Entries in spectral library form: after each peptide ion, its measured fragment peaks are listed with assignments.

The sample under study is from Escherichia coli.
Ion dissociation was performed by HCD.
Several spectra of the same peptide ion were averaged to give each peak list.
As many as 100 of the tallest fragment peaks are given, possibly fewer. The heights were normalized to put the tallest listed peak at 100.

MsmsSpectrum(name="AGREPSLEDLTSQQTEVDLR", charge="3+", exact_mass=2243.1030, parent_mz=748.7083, msms=[(101.072, 13, "a2"), (102.055, 7, "immonium E"), (110.072, 12), (120.081, 12), (129.066, 7, "b2"), (129.103, 24), (130.087, 7), (136.076, 49), (143.118, 5), (147.113, 16), (169.134, 8), (171.077, 8, "int. TS-H2O"), (171.113, 6), (173.129, 11, "int. SL-CO"), (175.119, 29, "y1"), (183.113, 5, "int. SL-H2O"), (183.150, 23), (185.092, 9, "int. PS"), (189.087, 6, "int. TS"), (197.129, 15, "int. LT-H2O"), (201.124, 19, "int. SL"), (203.103, 7, "int. TE-CO"), (211.144, 27), (212.103, 6, "int. QT-H2O"), (213.087, 7, "int. TE-H2O"), (215.139, 12, "int. LT"), (216.098, 16, "int. SQ"), (226.119, 13), (228.135, 5), (230.114, 14, "int. QT"), (231.098, 7, "int. TE"), (235.144, 4), (240.098, 8), (244.166, 19), (245.077, 7, "int. ED"), (260.197, 12), (261.160, 12), (267.109, 5), (288.203, 97, "y2"), (294.182, 18), (312.156, 7), (341.146, 17), (403.231, 20, "y3"), (414.211, 15, "b4"), (420.715, 7, "b8++"), (431.719, 9), (432.221, 15), (478.228, 42, "b9++"), (485.753, 6, "y8-H2O++"), (490.231, 37), (502.299, 18, "y4"), (520.774, 7), (534.771, 10, "b10++"), (543.257, 6), (569.257, 7), (576.289, 10, "b11-H2O++"), (580.285, 7, "b6-H2O"), (585.295, 18, "b11++"), (598.296, 10, "b6"), (631.342, 24, "y5"), (637.321, 6), (683.386, 6, "a7"), (711.380, 21, "b7"), (732.390, 65, "y6"), (801.341, 11), (802.345, 16), (840.422, 26, "b8"), (842.436, 13, "y7-H2O"), (843.425, 17, "y7-NH3"), (860.449, 44, "y7"), (863.430, 27), (900.411, 7), (901.414, 10), (955.450, 100, "b9"), (971.482, 17, "y8-NH3"), (978.462, 7), (983.448, 12), (984.442, 19), (988.508, 24, "y8"), (1068.534, 31, "b10"), (1075.540, 50, "y9"), (1151.569, 9, "b11-H2O"), (1169.578, 17, "b11"), (1176.587, 26, "y10"), (1238.604, 5, "b12-H2O"), (1256.619, 8, "b12")])
Estimated confidence: very high, 99%

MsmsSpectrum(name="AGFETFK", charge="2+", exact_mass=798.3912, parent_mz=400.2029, msms=[(84.045, 23, "immonium E-H2O"), (84.081, 9, "immonium K-NH3"), (86.097, 69), (87.056, 18), (88.022, 15), (101.071, 26, "a2"), (102.055, 12, "immonium E"), (104.053, 51), (110.072, 49), (115.087, 12), (116.017, 41), (116.071, 6), (120.081, 82, "immonium F"), (124.464, 5), (124.482, 6), (124.487, 5), (124.495, 17), (124.500, 14), (124.506, 8), (124.508, 9), (124.514, 26), (124.519, 13), (124.525, 25), (124.534, 8), (124.541, 30), (124.545, 5), (124.549, 11), (124.554, 6), (124.562, 10), (124.571, 6), (129.066, 26, "b2"), (129.102, 19, "y1-H2O"), (130.086, 8, "y1-NH3"), (133.043, 30), (143.118, 11), (147.113, 20, "y1"), (156.077, 36), (156.113, 10), (158.092, 13), (166.061, 21), (171.113, 10), (172.072, 9), (175.119, 68), (177.102, 13), (183.113, 5), (193.108, 5), (205.097, 7), (209.140, 5), (213.277, 19), (216.097, 4), (220.108, 13), (223.155, 5), (237.134, 73), (240.134, 6), (246.156, 16), (249.123, 8), (251.150, 16), (258.090, 6), (269.106, 8), (269.160, 8), (271.176, 14), (277.117, 6), (279.090, 5), (287.134, 5), (288.203, 100), (294.181, 16, "y2"), (297.101, 7), (301.771, 6), (301.792, 11), (334.189, 7), (357.188, 9), (368.174, 86), (374.214, 20), (381.212, 4), (382.189, 17), (394.154, 18), (395.228, 25, "y3"), (429.154, 7), (458.308, 32), (469.275, 6), (482.254, 11), (485.246, 11), (495.274, 5), (497.217, 8), (498.091, 9), (503.256, 25), (506.260, 11, "y4-H2O"), (524.271, 23, "y4"), (534.248, 7), (555.324, 21), (570.324, 9), (572.351, 22), (578.309, 7), (596.322, 5), (625.259, 4), (667.375, 11), (671.339, 31, "y5"), (715.353, 5), (728.360, 53, "y6"), (796.320, 5)])
Estimated confidence: very high, 99%

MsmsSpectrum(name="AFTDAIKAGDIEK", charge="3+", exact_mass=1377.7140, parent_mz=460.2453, msms=[(101.071, 4), (110.072, 6), (112.087, 5), (120.081, 77, "immonium F"), (126.092, 11), (127.087, 9), (129.102, 28, "y1-H2O"), (130.086, 8, "y1-NH3"), (134.993, 4), (136.076, 14), (140.082, 7), (143.117, 4), (147.113, 17, "y1"), (154.086, 15), (155.081, 20), (158.093, 6), (173.129, 16), (175.119, 27), (191.118, 52, "a2"), (197.128, 5), (201.123, 9), (217.082, 17), (219.113, 10, "b2"), (220.145, 60), (237.125, 6), (248.139, 17), (254.152, 4), (255.146, 46), (272.172, 25), (280.129, 6), (288.119, 22, "int. TDA"), (288.204, 7), (297.120, 9), (376.194, 4), (385.257, 15), (389.238, 8, "y3"), (401.207, 9, "b8-NH3++"), (472.288, 100), (472.775, 11, "y9++"), (489.276, 5), (530.284, 5, "y10++"), (535.285, 6), (571.359, 26), (580.812, 30, "y11++"), (585.802, 4), (620.376, 13), (632.322, 22, "y6"), (648.372, 45), (666.382, 16), (672.404, 84), (743.435, 10), (760.419, 18, "y7"), (763.434, 9), (769.422, 6), (825.482, 13)])
Estimated confidence: very high, 99%